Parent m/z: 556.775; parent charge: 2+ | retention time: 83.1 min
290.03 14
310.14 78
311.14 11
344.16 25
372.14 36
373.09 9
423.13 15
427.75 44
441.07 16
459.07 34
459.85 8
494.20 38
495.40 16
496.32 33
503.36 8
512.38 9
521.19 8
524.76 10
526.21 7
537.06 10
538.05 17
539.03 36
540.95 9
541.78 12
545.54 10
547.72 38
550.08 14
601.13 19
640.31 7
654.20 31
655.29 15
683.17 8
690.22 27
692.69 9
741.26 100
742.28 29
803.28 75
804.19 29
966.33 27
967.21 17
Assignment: (pyro)-QFISC(cam)AIYK
Certainty: 99%
Modifications: cyclisation to pyroglutamate on the N-terminus and carbamidomethylation on C5
Elemental formula: C52H77N11O14S
Matched intensity: 73%
Backbone bonds with an ion: 7 of 8
Residues whose order the peaks leave open: Q1-F2
Explained peaks:
y2 310.14
y3 423.13
y4 494.20
y5 654.20
y6 741.26
y7²⁺ 427.75
b3 372.14
b4 459.07
b6 690.22
b7 803.28
b8 966.33
b4-H2O 441.07
b5-H2O 601.13
a3 344.16
prec-H2O²⁺ 547.72
b3+i 373.09
y5+i 655.29
y6+i 742.28
b7+i 804.19
b8+i 967.21

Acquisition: Species sampled: Pieris rapae rapae. Experimental condition: health: wild-caught adult male. Proteolysis: trypsin. Spectra from Orbitrap Fusion Lumos, fragmentation method CID. Fragment masses are of low resolution, good to about 0.5 m/z.